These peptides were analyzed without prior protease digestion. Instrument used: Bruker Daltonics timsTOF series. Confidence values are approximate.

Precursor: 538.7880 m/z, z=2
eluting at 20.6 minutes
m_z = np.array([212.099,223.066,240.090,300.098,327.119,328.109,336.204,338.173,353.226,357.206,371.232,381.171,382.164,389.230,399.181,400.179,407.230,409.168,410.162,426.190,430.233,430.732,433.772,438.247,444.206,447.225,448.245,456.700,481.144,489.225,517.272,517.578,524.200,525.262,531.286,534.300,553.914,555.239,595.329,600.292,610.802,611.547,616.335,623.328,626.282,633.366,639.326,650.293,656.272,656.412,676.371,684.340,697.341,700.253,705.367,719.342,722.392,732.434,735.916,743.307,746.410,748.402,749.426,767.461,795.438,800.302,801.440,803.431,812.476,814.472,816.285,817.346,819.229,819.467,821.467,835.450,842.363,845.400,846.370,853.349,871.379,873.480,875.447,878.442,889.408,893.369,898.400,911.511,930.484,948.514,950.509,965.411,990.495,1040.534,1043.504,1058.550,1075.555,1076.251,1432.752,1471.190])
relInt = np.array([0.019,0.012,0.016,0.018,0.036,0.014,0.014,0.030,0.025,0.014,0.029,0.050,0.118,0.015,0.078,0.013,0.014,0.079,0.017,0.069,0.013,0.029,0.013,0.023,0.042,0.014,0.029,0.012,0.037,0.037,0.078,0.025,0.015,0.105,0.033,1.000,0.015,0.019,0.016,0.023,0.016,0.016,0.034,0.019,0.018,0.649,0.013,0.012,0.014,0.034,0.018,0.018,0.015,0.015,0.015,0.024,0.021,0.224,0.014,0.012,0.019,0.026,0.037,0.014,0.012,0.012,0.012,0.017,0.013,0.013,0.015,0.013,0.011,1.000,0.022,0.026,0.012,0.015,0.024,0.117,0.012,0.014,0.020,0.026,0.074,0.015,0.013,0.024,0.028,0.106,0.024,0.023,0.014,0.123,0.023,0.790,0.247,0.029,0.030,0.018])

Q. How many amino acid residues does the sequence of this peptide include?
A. The peptide is 9 residues long.

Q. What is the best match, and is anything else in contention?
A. QESVVPVRY (0.99)

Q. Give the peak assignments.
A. {"819.47": "y7", "534.30": "y4", "633.37": "y5", "732.43": "y6", "948.51": "y8", "525.26": "b5-H2O", "517.27": "y4-NH3", "444.21": "b4", "616.34": "y5-NH3", "448.25": "b8(2+)", "353.23": "internal-PVR", "328.11": "b3-NH3"}

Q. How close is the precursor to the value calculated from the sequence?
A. The theoretical value, m/z 538.7904, yields a relative error of -4.4 ppm.

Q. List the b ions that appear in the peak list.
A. b4 and b8.

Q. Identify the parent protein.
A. Inositol 1,4,5-trisphosphate-gated calcium channel ITPR2 (ITPR2, Q14571), residues 792 to 800.